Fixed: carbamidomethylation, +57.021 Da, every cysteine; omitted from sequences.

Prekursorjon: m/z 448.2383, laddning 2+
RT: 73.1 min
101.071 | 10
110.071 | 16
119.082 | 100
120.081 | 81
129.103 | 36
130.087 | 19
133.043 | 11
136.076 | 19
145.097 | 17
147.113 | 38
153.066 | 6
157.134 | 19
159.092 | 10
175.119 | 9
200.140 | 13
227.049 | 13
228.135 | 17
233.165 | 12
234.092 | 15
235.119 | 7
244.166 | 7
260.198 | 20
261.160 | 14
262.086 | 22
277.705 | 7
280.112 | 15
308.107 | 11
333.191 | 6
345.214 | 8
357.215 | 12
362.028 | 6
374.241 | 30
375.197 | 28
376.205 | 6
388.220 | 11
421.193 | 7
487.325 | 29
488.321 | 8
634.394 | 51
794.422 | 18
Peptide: TCFLNLK - 99%
Mods: only the fixed ones | Elemental formula: C40H66N10O11S | Theoretical neutral mass: 894.4633 Da | Precursor error: -1.4 ppm | Cleavages seen: 6 of 6 | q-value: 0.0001 | Protein's organism: Bombyx mori | Neutral mass: 894.462 Da
Fragment ions:
| m/z | ion |
|---|---|
| 120.081 | imm. F |
| 129.103 | y1-H2O |
| 130.087 | y1-NH3 |
| 133.043 | imm. C(cam) |
| 147.113 | y1 |
| 200.140 | LN-CO internal |
| 228.135 | LN internal |
| 233.165 | FL-CO internal |
| 234.092 | a2 |
| 244.166 | y4++ |
| 260.198 | y2 |
| 261.160 | FL internal |
| 262.086 | b2 |
| 280.112 | CF-CO internal |
| 308.107 | CF internal |
| 357.215 | y3-NH3 |
| 374.241 | y3 |
| 421.193 | CFL internal |
| 487.325 | y4 |
| 634.394 | y5 |
| 794.422 | y6 |

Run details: The sample under study is from Bombyx mori. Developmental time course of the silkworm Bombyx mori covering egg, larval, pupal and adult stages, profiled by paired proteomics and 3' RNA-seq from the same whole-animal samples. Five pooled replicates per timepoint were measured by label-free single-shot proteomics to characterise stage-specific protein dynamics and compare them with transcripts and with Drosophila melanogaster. Sample conditions: material: whole animal; time: egg, freshly laid (white); stage: egg. Proteolysis: trypsin. Fragmentation: HCD; instrument: Orbitrap Exploris 480.